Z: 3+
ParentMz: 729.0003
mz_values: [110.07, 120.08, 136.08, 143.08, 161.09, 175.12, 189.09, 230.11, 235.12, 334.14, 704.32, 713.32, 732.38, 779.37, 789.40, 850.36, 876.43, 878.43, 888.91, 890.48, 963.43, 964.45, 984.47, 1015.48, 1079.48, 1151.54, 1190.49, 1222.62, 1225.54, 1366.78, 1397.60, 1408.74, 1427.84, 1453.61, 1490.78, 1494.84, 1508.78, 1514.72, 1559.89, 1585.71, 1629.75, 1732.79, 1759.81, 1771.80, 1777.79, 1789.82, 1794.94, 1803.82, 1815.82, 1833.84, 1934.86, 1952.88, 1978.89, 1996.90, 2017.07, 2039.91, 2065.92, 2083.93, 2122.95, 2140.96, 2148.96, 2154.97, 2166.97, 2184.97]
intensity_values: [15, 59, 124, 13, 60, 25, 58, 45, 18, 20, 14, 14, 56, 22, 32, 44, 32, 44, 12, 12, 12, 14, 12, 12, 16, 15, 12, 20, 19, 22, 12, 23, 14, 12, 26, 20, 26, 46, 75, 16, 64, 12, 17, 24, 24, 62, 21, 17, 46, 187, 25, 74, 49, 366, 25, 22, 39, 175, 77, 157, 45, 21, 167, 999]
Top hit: TSYGFDVLLSSTSGPAFNAGR plus a calcium ion in place of two protons (+37.947 Da), site not determined
Chance of being right: 0.90
Observed mass: 2183.979 Da
Peak annotations: 120.08: F immonium | 136.08: Y immonium | 161.09: a2 | 175.12: y1 | 189.09: b2 | 334.14: b3-H2O | 732.38: y7 | 789.40: y8 | 876.43: y9 | 888.91: y17++ | 1151.54: y12 | 1190.49: b11-H2O | 1453.61: b14 | 1629.75: y16 | 1815.82: y18-H2O | 1833.84: y18 | 1978.89: y19-H2O | 1996.90: y19 | 2065.92: y20-H2O | 2083.93: y20 | 2184.97: p

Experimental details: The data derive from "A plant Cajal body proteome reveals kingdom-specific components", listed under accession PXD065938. Taxon: Nicotiana benthamiana. The study isolates plant Cajal bodies from Nicotiana benthamiana leaves by fluorescence-activated nuclei and particle sorting of coilin-GFP-labelled particles and profiles them by label-free proteomics against nuclear input and negative-control samples. TurboID proximity labelling with Cajal body proteins as baits, against free TurboID, complements the isolated proteome. The deposited runs are search-engine peak list partitions, each pooling spectra from all samples of one experiment. Conditions of this sample: material: leaf nuclear fractions and isolated Cajal bodies; extract: fluorescence-activated sorted nuclei and particles, crosslink reversed; method: label-free, Orbitrap Exploris 480, top20 HCD; pooled peak list. The digesting enzyme was trypsin. Where isotope peaks gave a fragment's charge, it was converted to its singly charged m/z.